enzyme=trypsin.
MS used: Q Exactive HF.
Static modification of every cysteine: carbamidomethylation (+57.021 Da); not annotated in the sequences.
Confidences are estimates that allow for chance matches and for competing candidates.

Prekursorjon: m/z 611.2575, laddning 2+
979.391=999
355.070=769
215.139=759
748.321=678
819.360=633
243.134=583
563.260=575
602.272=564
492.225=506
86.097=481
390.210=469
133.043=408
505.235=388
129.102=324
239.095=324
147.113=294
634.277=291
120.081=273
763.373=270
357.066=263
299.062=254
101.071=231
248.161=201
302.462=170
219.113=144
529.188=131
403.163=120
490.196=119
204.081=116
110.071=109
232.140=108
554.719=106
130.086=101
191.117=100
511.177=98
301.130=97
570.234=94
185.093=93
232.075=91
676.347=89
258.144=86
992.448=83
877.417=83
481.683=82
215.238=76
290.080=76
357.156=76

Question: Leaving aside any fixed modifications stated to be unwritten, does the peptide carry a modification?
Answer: No, none to report.

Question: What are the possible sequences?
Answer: LECANEDGTGR
Confidence: 90%

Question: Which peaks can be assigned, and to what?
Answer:
  86.097 immonium L/I
  133.043 immonium C(cam)
  204.081 CA-CO internal
  215.139 a2
  232.075 CA internal
  232.140 y2
  243.134 b2
  290.080 EC internal
  390.210 y4
  403.163 b3
  481.683 y9-NH3 2+
  490.196 y9 2+
  505.235 y5
  554.719 y10 2+
  570.234 b5-H2O
  634.277 y6
  748.321 y7
  819.360 y8
  979.391 y9
Probably co-isolated: QTDNSLAGCQK [z=2] - y1 147.113, y4 492.225, y5 563.260, y6 676.347, y7 763.373, y8 877.417, y9 992.448